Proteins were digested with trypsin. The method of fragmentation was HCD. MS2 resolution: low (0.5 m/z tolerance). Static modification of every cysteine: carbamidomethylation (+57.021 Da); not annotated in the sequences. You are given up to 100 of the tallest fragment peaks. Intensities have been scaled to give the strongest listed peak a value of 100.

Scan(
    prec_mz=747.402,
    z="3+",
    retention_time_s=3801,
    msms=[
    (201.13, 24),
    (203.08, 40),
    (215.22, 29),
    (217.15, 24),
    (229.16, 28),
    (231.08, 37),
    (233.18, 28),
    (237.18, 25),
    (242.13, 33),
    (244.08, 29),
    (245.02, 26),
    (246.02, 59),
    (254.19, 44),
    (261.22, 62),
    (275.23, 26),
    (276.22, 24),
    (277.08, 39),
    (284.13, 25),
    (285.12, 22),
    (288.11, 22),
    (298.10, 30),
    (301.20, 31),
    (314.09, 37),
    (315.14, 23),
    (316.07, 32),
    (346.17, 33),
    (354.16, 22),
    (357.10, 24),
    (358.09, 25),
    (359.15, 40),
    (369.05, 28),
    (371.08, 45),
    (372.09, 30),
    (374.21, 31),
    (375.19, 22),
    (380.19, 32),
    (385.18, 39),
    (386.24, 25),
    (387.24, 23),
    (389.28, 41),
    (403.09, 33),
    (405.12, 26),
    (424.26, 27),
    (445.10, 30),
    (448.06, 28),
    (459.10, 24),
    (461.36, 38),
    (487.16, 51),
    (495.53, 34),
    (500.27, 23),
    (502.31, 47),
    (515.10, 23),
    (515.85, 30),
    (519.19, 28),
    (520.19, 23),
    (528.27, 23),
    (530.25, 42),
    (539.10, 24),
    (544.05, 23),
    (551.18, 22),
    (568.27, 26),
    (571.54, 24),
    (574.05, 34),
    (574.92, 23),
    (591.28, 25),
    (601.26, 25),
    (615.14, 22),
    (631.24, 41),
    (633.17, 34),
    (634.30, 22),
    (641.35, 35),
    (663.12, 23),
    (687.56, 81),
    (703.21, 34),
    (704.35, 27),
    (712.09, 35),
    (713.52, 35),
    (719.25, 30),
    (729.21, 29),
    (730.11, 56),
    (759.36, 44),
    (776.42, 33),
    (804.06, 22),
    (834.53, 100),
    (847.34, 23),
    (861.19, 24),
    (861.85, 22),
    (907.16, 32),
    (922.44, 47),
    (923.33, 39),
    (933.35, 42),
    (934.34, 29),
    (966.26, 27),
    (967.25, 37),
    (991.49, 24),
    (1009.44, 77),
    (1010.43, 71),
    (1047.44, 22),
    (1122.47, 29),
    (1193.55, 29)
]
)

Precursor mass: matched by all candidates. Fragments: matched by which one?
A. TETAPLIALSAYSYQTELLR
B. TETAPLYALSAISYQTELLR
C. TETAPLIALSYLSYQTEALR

B, that is, TETAPLYALSAISYQTELLR.

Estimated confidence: 99%
Labelled peaks:
y2	288.11
y3++	201.13
y4	530.25
y5	631.24
y6	759.36
y7	922.44
y8	1009.44
y9	1122.47
y10	1193.55
b2	231.08
b4	403.09
b5	500.27
b7	776.42
b8	847.34
b10	1047.44
y8-H2O	991.49
b3-H2O	314.09
a2	203.08